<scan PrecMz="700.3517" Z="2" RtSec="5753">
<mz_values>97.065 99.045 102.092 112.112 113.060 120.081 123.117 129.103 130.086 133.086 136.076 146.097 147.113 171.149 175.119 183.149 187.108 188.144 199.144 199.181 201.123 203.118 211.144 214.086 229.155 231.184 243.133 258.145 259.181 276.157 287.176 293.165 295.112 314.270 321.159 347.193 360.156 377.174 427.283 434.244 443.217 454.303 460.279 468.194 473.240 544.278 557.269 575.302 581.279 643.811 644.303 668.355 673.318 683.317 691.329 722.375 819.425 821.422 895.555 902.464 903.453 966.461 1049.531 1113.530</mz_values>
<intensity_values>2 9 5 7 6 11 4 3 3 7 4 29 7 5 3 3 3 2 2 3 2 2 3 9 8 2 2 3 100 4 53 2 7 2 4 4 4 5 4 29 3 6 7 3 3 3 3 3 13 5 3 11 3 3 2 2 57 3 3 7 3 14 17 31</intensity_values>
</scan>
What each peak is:
  147.113 y(1) +K
  276.157 y(2) +E
  347.193 y(3) +A
  460.279 y(4) +L
  575.302 y(5) +D
  722.375 y(6) +F
  819.425 y(7) +P
  966.461 y(8) +M[Oxidation]
  1113.530 y(9) +F
  557.269 y(9)^2
  287.176 b(2) +[Delta:H(2)C(2)]-LF
  434.244 b(3) +F
  581.279 b(4) +M[Oxidation]
  129.103 y(1)-H2O
  130.086 y(1)-NH3
  258.145 y(2)-H2O
  902.464 y(8)-CH4SO
  1049.531 y(9)-CH4SO
  112.112 a(1)
  259.181 a(2)
  668.355 precursor-CH4SO^2
  295.112 FM[Oxidation] internal
  360.156 PFD internal
  473.240 PFDL internal
  544.278 PFDLA internal
  673.318 PFDLAE internal
  120.081 immonium F
Proposed peptide: [Delta:H(2)C(2)]-LFFM[Oxidation]PFDLAEK, probability 75%

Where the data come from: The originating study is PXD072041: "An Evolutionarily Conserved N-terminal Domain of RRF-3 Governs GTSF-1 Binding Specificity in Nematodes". Organisms in this study: Caenorhabditis briggsae and Pristionchus pacificus. Recorded for this sample: material: whole animals (gravid adults); genotype: wild type; treatment: IgG control (rabbit IgG); time: adult; extract: immunoprecipitation. enzyme=trypsin. Acquired on Q Exactive Plus with HCD.